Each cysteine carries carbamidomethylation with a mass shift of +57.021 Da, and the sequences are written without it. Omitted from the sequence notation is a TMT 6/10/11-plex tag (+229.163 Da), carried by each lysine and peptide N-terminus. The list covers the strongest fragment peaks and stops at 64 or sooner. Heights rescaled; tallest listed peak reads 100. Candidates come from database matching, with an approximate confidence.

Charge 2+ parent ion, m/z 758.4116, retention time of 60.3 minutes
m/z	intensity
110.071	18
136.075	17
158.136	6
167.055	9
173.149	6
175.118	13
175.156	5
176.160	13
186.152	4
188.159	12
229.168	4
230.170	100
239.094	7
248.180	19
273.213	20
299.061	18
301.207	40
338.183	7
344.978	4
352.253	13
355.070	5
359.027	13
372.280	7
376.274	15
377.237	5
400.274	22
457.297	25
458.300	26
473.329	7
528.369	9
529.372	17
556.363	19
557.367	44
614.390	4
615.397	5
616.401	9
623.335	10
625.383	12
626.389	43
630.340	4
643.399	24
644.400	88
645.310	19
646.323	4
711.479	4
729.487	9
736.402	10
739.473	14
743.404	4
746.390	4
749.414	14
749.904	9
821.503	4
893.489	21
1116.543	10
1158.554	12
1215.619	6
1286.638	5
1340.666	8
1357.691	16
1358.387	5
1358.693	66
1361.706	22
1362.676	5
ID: AVGVSIDCSK plus a sodium ion in place of a proton (+21.982 Da), site not determined
Est. probability: 90%
Taxon: Bos taurus
Annotation: 376.274 y1, 623.335 y3, 1116.543 y8, 1215.619 y9, 301.207 b1, 400.274 b2, 457.297 b3, 556.363 b4, 643.399 b5, 893.489 b7, 625.383 b5-H2O, 273.213 a1, 372.280 a2, 528.369 a4, 615.397 a5, 749.414 precursor-H2O 2+, 749.904 precursor-NH3 2+, 230.170 whole tag

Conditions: Material from Bos taurus was analysed. The sample: strain: Holstein; material: blood plasma. Cleavage enzyme: trypsin. Spectra were acquired on Q Exactive Plus.